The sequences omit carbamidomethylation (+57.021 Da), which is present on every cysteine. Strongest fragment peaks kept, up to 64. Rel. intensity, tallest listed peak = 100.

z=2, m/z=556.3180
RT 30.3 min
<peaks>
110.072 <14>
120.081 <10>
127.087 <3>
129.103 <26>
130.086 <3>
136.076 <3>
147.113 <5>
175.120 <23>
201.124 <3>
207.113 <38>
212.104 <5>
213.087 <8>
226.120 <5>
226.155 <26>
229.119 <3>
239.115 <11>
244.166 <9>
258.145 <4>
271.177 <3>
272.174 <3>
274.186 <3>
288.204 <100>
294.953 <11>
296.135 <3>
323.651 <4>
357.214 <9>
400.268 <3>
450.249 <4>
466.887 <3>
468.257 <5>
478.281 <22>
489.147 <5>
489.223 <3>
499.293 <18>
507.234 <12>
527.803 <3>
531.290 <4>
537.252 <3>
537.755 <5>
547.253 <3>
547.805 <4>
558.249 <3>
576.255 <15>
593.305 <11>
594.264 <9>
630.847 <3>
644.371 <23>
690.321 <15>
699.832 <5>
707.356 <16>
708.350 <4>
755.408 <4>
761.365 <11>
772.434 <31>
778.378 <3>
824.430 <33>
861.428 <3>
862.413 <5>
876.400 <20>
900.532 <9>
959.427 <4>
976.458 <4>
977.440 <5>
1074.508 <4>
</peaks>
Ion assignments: 175.120 (y1 +R), 288.204 (y2 +L), 531.290 (y4 +QD), 644.371 (y5 +L), 772.434 (y6 +Q), 900.532 (y7 +K), 212.104 (b2 +[Carbamyl]-PA), 468.257 (b4 +KQ), 824.430 (b7 +LQD), 271.177 (y2-NH3), 755.408 (y6-NH3), 450.249 (b4-H2O), 226.120 (b4-NH3 2+), 547.805 (precursor-NH3 2+)
Peptide: [Carbamyl]-PAKQLQDLR
Confidence in the match: 99%
Mods: carbamylation on the N-terminus
Theoretical neutral mass: 1110.6146 Da
Matched intensity: 38%
Bonds covered: 6 of 8
Precursor neutral mass: 1110.621 Da

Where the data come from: The analysed material came from Homo sapiens. Digestion of the proteins employed trypsin. For these spectra the fragmentation method was HCD.